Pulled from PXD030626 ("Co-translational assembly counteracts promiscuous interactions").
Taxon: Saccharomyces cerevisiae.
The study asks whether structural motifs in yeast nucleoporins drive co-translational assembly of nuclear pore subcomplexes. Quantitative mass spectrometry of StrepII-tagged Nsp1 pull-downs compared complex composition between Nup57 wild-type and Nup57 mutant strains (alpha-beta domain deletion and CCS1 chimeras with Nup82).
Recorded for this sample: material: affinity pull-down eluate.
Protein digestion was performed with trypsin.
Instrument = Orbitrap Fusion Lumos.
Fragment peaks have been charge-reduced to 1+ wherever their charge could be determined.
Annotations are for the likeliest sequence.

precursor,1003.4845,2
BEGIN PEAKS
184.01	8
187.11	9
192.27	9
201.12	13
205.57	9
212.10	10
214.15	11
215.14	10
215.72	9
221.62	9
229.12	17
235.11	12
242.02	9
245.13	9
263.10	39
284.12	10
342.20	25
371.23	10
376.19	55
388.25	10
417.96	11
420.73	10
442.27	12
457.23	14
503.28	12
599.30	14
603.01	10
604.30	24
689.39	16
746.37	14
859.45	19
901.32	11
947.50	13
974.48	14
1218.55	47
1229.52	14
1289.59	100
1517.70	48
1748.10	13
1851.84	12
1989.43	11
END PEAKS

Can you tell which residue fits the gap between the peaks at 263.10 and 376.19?
Gap of 113.09 observed, consistent with residue mass 113.08 for leucine or isoleucine (L/I).

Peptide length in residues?
It contains 17 residues.

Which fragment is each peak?
y3 (388.25), y4 (503.28), y6 (746.37), y7 (859.45), y8 (974.48), y10 (1218.55), y11 (1289.59), y13 (1517.70), b2 (263.10), b3 (376.19), b5 (604.30), y3-NH3 (371.23), a2 (235.11), int(DL-CO) (201.12), int(DL) (229.12), int(DLL) (342.20), int(DLLD) (457.23)

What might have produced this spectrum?
FDLLDIADEDLNEDQIK
Estimated probability: 99%
Lower-ranked matches: none in contention

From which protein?
Actin-related protein 5 (ARP5, P53946), residues 397 to 413.

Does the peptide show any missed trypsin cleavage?
The peptide contains none.

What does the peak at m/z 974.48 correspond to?
m/z 974.48 corresponds to y8, i.e. the last 8 residues (DLNEDQIK), charge 1+.